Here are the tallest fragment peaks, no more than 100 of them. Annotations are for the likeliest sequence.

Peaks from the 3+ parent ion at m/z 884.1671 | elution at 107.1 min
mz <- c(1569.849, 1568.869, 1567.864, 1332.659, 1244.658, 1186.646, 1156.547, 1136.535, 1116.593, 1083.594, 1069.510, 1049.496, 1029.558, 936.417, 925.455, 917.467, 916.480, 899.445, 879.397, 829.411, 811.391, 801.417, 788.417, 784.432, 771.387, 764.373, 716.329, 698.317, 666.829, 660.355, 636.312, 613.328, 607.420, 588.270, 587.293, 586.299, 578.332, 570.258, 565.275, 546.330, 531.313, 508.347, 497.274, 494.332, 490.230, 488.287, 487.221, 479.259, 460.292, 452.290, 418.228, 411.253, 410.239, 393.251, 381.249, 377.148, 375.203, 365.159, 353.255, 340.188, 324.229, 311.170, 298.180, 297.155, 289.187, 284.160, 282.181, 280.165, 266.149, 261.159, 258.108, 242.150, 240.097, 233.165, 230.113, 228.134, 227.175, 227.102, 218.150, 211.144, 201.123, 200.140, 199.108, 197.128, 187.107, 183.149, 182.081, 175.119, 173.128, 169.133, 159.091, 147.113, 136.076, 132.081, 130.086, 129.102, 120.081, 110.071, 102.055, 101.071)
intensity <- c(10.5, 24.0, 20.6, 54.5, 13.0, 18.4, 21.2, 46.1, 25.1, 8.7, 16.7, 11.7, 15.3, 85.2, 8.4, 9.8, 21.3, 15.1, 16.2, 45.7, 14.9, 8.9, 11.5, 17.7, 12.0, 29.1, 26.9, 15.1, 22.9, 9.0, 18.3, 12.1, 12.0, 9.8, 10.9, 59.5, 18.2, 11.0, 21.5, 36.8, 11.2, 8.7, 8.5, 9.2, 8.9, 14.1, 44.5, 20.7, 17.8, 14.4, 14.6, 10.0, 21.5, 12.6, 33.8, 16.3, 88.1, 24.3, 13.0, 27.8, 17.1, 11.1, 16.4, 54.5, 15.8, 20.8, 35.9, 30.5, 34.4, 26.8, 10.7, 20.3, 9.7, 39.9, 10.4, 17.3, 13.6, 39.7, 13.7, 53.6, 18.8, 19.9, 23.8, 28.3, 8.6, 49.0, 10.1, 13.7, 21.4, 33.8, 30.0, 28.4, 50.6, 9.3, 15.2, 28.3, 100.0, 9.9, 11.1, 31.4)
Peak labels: immonium Q = 101.071, immonium E = 102.055, immonium F = 120.081, y1-H2O = 129.102, y1-NH3 = 130.086, y1 = 147.113, y2-H2O = 200.140, y2-NH3 = 201.123, y2 = 218.150, a2 = 233.165, b2 = 261.159, int SVP-H2O = 266.149, int IPA = 282.181, int SVP = 284.160, y3 = 289.187, int PAQ = 297.155, int PLL = 324.229, b3 = 375.203, int IPAQ = 410.239, y4 = 418.228, int PLLQ = 452.290, a4 = 460.292, b4 = 488.287, int PAQIS = 497.274, y5 = 531.313, y6 = 660.355, y7-NH3 = 771.387, b7 = 784.432, y7 = 788.417, y8-NH3 = 899.445, y8 = 916.480, y9 = 1029.558, y10 = 1116.593, y22-H2O²⁺ = 1186.646, y11 = 1244.658, y14 = 1567.864, y14+i = 1568.869
Suggested sequence: FINIPAQISVPLLQSLQQEIEAAK, probability 99%
Mods: none
Chemical formula: C121H200N30O36
Precursor error: +2.0 ppm
Protein: Protein BCCIP homolog (CG9286, Q9VFR0)
Species: Drosophila melanogaster
Observed mass: 2649.479 Da

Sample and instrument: The sample was obtained from Drosophila melanogaster. Proteins were proteolysed with trypsin. Which instrument and fragmentation? Q Exactive and HCD.